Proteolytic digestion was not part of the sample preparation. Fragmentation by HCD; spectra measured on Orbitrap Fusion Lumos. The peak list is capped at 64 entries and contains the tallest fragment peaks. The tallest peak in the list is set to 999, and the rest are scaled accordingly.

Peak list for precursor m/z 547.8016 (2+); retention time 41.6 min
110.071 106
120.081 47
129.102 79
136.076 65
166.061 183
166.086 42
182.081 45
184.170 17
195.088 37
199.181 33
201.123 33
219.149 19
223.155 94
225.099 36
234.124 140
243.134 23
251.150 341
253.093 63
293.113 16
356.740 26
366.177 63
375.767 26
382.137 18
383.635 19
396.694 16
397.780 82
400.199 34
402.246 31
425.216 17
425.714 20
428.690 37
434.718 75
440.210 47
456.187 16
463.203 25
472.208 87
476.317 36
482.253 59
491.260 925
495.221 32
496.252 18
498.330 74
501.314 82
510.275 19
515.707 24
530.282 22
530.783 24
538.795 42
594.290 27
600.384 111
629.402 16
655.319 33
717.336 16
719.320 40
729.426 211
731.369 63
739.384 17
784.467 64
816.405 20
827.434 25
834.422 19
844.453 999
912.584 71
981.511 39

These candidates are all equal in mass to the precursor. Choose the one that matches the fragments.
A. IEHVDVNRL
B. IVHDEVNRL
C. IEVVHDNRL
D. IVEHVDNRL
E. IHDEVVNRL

Candidate E: IHDEVVNRL. Number of matched b and y ions: 7 for A, 6 for B, 5 for C, 4 for D and 12 for E.

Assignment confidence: very high, 99%
Matched peaks:
y7	844.453
y8^2	491.260
b2	251.150
y6	729.426
y5	600.384
immonium H	110.071
a2	223.155
y4	501.314
b3	366.177
HD internal	253.093
b8^2	482.253
precursor-H2O^2	538.795
y8	981.511
HD-CO internal	225.099
b4	495.221
y3	402.246
b5	594.290
y7-NH3	827.434
HDE internal	382.137